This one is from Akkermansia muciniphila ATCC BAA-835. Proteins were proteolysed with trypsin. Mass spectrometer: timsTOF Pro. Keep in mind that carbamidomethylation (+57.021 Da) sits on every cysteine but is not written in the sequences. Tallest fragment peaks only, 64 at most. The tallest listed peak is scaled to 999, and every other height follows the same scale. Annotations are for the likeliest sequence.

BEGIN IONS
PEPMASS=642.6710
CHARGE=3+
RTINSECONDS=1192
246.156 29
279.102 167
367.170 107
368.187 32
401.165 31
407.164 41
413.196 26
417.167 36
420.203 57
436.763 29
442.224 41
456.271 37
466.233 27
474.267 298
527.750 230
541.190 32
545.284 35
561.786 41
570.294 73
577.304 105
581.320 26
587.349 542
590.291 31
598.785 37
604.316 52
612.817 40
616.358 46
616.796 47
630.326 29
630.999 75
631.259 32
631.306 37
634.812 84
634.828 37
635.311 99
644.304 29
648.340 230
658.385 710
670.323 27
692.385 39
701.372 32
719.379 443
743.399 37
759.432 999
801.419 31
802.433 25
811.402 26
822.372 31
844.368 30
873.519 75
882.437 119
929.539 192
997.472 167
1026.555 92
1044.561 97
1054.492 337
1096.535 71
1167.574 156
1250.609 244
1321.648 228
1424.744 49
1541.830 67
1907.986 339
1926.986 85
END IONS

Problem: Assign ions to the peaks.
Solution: 246.156 [y2 +AR]; 474.267 [y4 +EV]; 587.349 [y5 +L]; 658.385 [y6 +A]; 759.432 [y7 +T]; 436.763 [y8++ +L]; 929.539 [y9 +G]; 1044.561 [y10 +D]; 604.316 [y11++ +Y]; 367.170 [b4]; 577.304 [b6 +PL]; 648.340 [b7 +A]; 719.379 [b8 +A]; 882.437 [b9 +Y]; 997.472 [b10 +D]; 1054.492 [b11 +G]; 527.750 [b11++]; 1167.574 [b12 +L]; 634.812 [b13++ +T]; 670.323 [b14++ +A]; 456.271 [y9-H2O++]; 1026.555 [y10-H2O]; 1541.830 [y15-H2O]; 630.326 [b7-H2O]; 701.372 [b8-H2O]; 1250.609 [b13-H2O]; 1321.648 [b14-H2O]; 631.306 [internal PLAAYD]; 635.311 [b13++ iso1]

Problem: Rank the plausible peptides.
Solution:
1. AGHTPLAAYDGLTALEVAR (confidence 99%)

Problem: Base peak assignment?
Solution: mz=759.432; ion=y7; description=the last 7 residues (TALEVAR), charge 1+

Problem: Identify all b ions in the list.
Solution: b4, b6, b7, b8, b9, b10, b11, b12, b13 and b14.

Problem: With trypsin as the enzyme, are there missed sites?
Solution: No, none.